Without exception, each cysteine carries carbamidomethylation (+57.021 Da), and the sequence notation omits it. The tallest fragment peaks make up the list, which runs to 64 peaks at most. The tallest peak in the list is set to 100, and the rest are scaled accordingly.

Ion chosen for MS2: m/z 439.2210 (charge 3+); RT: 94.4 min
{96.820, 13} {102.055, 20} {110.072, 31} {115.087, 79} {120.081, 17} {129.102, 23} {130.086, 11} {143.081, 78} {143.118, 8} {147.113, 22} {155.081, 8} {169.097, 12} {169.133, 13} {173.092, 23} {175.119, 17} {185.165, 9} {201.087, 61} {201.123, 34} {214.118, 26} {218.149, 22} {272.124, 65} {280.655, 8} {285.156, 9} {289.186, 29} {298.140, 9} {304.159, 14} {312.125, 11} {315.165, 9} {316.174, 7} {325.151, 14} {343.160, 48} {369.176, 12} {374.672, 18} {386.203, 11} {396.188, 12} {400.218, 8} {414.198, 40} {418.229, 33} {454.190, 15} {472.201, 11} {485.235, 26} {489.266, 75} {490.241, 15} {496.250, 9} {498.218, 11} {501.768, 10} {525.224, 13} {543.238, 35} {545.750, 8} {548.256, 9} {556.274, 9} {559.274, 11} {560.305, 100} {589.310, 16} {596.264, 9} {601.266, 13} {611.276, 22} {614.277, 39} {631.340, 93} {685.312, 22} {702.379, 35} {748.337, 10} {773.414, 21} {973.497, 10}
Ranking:
* AAAEAEAAAAAEAAK [99%]
Calculated monoisotopic mass: 1314.6416 Da; Bond coverage: 13 of 14; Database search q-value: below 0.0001; Precursor neutral mass: 1314.641 Da; Residues the ladder does not order: none
Fragment ions: 102.06 = imm E, 115.09 = a2, 129.10 = y1-H2O, 130.09 = y1-NH3, 143.08 = b2, 147.11 = y1, 173.09 = internal AE-CO, 201.09 = internal AE, 201.12 = y2-NH3, 214.12 = b3, 218.15 = y2, 272.12 = internal AAE, 280.66 = y6²⁺, 285.16 = internal AAAA, 289.19 = y3, 315.17 = a4, 316.17 = y7²⁺, 325.15 = b4-H2O, 343.16 = b4, 386.20 = a5, 396.19 = b5-H2O, 400.22 = y4-H2O, 414.20 = b5, 418.23 = y4, 489.27 = y5, 525.22 = b6-H2O, 543.24 = b6, 560.31 = y6, 596.26 = b7-H2O, 614.28 = b7, 631.34 = y7, 685.31 = b8, 702.38 = y8, 773.41 = y9, 973.50 = y11

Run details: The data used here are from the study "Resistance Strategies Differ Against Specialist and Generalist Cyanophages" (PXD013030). Experimental condition: organism: Synechococcus; treatment: cyanophage infection. The proteins had been digested by trypsin. Mass spectrometer: Q Exactive. Fragmentation method: HCD.